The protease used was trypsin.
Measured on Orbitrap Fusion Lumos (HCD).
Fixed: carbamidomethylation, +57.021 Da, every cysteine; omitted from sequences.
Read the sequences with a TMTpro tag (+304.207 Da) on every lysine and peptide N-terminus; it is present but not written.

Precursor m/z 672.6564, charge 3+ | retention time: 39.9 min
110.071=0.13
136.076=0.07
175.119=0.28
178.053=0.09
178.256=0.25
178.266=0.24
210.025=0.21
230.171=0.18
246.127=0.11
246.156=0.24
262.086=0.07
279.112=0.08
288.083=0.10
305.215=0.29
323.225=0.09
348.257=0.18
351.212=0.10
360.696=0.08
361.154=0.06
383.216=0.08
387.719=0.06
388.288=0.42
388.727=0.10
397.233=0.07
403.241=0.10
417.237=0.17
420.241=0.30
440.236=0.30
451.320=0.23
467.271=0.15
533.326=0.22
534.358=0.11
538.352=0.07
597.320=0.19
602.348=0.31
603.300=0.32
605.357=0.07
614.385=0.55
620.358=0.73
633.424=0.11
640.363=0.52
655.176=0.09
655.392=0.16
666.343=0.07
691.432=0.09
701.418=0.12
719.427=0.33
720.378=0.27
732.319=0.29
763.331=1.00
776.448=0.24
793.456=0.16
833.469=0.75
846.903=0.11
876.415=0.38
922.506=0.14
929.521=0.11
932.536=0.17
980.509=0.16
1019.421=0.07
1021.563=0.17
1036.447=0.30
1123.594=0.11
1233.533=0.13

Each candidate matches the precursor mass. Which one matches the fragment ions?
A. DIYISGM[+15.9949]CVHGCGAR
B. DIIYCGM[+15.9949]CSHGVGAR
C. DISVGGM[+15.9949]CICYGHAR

C - DISVGGM[+15.9949]CICYGHAR.

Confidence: confident, 99%
Peak labels: y1 at 175.119, y2 at 246.156, y3 at 383.216, y4 at 440.236, y5 at 603.300, y6 at 763.331, y7 at 876.415, y8 at 1036.447, b1 at 420.241, b2 at 533.326, b3 at 620.358, b4 at 719.427, b5 at 776.448, b6 at 833.469, b7 at 980.509, y8-NH3 at 1019.421, y11-CH4SO at 1233.533, b3-H2O at 602.348, b4-H2O at 701.418, a4 at 691.432, internal GGM[+15.9949] at 262.086, internal VGGM[+15.9949] at 361.154, Imm-H at 110.071, Imm-Y at 136.076, cleaved tag at 305.215